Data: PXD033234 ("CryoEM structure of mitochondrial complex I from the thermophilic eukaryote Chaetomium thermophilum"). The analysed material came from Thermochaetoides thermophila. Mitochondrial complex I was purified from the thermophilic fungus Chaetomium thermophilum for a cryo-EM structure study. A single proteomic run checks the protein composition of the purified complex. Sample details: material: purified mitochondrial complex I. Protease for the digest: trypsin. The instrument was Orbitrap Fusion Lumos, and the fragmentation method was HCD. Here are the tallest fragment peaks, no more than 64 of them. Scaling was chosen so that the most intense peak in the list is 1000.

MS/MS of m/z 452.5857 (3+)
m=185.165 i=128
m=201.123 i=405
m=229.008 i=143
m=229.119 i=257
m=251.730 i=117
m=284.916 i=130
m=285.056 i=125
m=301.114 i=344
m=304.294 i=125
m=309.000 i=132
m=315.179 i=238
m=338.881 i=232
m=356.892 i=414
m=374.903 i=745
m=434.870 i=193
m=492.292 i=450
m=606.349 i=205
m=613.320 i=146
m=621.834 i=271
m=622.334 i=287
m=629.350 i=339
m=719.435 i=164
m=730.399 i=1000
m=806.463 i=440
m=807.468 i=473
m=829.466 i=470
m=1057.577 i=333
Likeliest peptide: IGQDLVTHGFLR (prob. 0.99)
Cleavages seen: 6 of 11
Protein match: Putative rho-GTPase-activating protein (CTHT_0029220, G0S834)
Position in protein: 256-267
Residues whose order the peaks leave open: G2-Q3, D4-L5, G9-R12
Identified fragments:
- y6, 730.399
- y7, 829.466
- y4, 492.292
- GQD internal, 301.114
- y5, 629.350
- y9, 1057.577
- y11^2+ isotope, 622.334
- y11^2+, 621.834
- y5^2+, 315.179
- y11-NH3^2+, 613.320